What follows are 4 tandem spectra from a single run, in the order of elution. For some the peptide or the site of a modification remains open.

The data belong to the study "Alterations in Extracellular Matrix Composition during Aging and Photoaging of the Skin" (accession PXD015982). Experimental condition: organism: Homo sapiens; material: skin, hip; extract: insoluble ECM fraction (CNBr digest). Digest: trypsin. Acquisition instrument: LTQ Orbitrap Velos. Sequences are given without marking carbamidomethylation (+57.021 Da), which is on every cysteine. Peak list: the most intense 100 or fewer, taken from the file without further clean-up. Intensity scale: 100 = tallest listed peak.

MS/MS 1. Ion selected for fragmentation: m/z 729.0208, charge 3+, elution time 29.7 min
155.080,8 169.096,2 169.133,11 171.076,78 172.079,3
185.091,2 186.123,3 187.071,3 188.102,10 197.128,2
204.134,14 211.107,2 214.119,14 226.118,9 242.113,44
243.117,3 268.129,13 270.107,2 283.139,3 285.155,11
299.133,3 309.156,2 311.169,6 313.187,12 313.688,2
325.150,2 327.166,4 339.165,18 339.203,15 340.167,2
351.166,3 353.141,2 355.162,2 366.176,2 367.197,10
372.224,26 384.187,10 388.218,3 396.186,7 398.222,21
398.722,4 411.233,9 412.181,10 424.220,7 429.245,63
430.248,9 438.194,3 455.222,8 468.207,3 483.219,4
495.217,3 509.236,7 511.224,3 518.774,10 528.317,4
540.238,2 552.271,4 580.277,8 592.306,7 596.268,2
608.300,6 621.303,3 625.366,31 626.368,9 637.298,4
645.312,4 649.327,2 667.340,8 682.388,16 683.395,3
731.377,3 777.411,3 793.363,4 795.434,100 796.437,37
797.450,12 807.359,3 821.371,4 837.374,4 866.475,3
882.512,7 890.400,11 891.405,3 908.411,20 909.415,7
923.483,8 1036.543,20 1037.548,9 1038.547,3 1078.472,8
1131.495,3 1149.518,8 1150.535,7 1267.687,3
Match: GETGPSGPPGAP(ox)GAP(ox)GAP(ox)GPVGPAGK, fair
Matched peaks:
internal GP 155.080
internal PA 169.096
internal PV-28 169.133
internal P(ox)G 171.076
internal P(ox)G isotope 172.079
internal PS 185.091
y(2)-18 186.123
b(2) 187.071
internal PV 197.128
y(2) 204.134
internal PGA 226.118
internal GPS 242.113
internal GPS isotope 243.117
internal P(ox)GP 268.129
b(3)-18 270.107
internal GPAG 283.139
internal GPSG 299.133
internal GPPG 309.156
internal GPVG 311.169
y(7)(2+) 313.187
y(7)(2+) isotope 313.688
internal PSGP 339.165
internal PSGP isotope 340.167
internal P(ox)GAP(ox) 355.162
internal P(ox)GPV 367.197
y(4) 372.224
internal PGAP(ox)G 396.186
y(9)(2+) 398.222
y(9)(2+) isotope 398.722
internal P(ox)GAP(ox)G 412.181
internal P(ox)GPVG 424.220
y(5) 429.245
y(5) isotope 430.248
internal P(ox)GAP(ox)GA 483.219
internal P(ox)GAP(ox)GP 509.236
y(12)(2+) 518.774
y(6) 528.317
y(7) 625.366
y(7) isotope 626.368
y(8) 682.388
y(8) isotope 683.395
y(9) 795.434
y(9) isotope 796.437
b(10) 837.374
y(10) 866.475
b(11)-18 890.400
b(11)-18 isotope 891.405
b(11) 908.411
b(11) isotope 909.415
y(12) 1036.543
y(12) isotope 1037.548
y(12) 2nd isotope 1038.547
b(13) 1078.472
b(14) 1149.518

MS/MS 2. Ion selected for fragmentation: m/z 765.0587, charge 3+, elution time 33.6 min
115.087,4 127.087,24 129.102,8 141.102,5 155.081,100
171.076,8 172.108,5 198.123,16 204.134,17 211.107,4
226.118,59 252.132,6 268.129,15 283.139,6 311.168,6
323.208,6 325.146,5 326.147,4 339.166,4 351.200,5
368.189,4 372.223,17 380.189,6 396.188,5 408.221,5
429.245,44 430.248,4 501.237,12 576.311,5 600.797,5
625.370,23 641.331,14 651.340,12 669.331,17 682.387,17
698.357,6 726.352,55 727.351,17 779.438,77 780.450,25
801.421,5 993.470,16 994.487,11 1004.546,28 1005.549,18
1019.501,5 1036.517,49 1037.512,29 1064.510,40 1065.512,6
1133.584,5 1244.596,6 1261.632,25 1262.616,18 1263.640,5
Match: RGETGPSGPPGAPGAPGAPGPVGPAGK, good
Modified residues: none
Theoretical neutral mass: 2292.1611 Da
Matched intensity: 63%
Bonds covered: 10 of 26
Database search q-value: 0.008
Matched peaks:
internal GP-28 127.087
y(1)-18 129.102
internal GP 155.081
y(2) 204.134
internal PGA 226.118
internal GPP 252.132
internal GAPG 283.139
internal GPVG 311.168
internal PSGP 339.166
internal PGPV 351.200
y(4) 372.223
internal PGAPG 380.189
internal PGPVG 408.221
y(5) 429.245
y(5) isotope 430.248
b(5) 501.237
y(7) 625.370
y(8) 682.387
y(9) 779.438
b(11) 993.470
y(12) 1004.546
y(12) isotope 1005.549
b(25)-18(2+) 1036.517
b(12) 1064.510
b(12) isotope 1065.512

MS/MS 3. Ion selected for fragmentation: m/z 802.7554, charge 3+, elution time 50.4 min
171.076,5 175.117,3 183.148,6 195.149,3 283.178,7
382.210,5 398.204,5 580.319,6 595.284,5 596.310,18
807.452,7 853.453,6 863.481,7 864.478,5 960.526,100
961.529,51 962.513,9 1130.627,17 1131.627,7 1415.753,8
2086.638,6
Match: GPPGSAGAPGKDGLNGLPGPIGPP(ox)GPR, speculative
Matched peaks:
internal P(ox)G 171.076
y(1) 175.117
internal PGK 283.178
internal NGLP 382.210
internal PGKD 398.204
b(8) 595.284
y(6) 596.310
y(9) 863.481
y(9) isotope 864.478
y(10) 960.526
y(10) isotope 961.529
y(12) 1130.627
y(12) isotope 1131.627

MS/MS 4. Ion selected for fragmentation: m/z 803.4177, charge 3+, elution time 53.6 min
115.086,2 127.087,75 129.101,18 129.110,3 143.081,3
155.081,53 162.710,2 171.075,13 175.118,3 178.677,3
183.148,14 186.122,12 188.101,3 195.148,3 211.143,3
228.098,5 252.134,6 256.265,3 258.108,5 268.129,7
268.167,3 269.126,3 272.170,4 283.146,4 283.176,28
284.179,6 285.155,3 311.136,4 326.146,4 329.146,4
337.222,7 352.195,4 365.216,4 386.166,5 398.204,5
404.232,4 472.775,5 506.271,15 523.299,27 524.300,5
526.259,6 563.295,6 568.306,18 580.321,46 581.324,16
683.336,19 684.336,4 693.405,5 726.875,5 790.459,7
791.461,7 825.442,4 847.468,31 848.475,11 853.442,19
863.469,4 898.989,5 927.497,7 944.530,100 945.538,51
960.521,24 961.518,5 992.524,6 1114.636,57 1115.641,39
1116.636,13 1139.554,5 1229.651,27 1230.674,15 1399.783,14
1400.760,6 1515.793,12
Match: GPPGSAGSPGKDGIN(deam)GIPGPIGPPGPR at M+1, good
Modified residues: deamidation on N15
Theoretical neutral mass: 2406.2292 Da
Matched intensity: 75%
Bonds covered: 14 of 26
Matched peaks:
a(2) 127.087
b(2) 155.081
y(1) 175.118
internal IP-28 183.148
internal GK 186.122
internal IP 211.143
b(3) 252.134
internal GIP 268.167
y(2) 272.170
internal PGK 283.176
internal PGK isotope 284.179
internal IPGP 365.216
internal PGKD 398.204
y(10)(2+) 472.775
y(5)-17 506.271
y(5) 523.299
y(5) isotope 524.300
y(6)-17 563.295
internal PGKDGI 568.306
y(6) 580.321
y(6) isotope 581.324
y(7) 693.405
y(8) 790.459
y(8) isotope 791.461
y(9) 847.468
y(9) isotope 848.475
y(19)(2+) 898.989
y(10)-17 927.497
y(10) 944.530
y(10) isotope 945.538
y(12) 1114.636
y(12) isotope 1115.641
y(12) 2nd isotope 1116.636
y(13) 1229.651
y(15) 1399.783